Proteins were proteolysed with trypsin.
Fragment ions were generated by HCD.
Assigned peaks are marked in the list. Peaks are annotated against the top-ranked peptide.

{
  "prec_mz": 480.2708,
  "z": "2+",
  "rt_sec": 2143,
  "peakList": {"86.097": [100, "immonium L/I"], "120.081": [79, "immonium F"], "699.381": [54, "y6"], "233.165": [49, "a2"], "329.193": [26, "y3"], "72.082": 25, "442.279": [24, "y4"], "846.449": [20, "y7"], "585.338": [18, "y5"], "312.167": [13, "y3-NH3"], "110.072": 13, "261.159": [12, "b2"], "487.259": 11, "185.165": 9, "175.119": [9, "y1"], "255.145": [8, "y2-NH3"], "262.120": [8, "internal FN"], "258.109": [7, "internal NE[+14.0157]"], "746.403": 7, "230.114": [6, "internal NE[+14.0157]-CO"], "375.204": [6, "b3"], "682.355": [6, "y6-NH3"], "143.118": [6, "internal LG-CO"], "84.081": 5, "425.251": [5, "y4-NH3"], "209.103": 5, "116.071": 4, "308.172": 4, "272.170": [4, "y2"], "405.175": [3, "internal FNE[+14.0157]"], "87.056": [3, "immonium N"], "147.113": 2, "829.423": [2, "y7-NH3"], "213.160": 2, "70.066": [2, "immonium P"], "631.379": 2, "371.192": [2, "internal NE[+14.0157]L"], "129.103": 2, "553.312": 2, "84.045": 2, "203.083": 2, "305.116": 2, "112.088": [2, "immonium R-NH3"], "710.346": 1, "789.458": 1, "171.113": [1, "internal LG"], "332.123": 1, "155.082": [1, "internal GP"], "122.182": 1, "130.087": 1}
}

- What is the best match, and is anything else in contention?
  LFNE[+14.0157]LGPR 90%

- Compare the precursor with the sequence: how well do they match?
  Expected m/z 480.2691; deviation +3.6 ppm.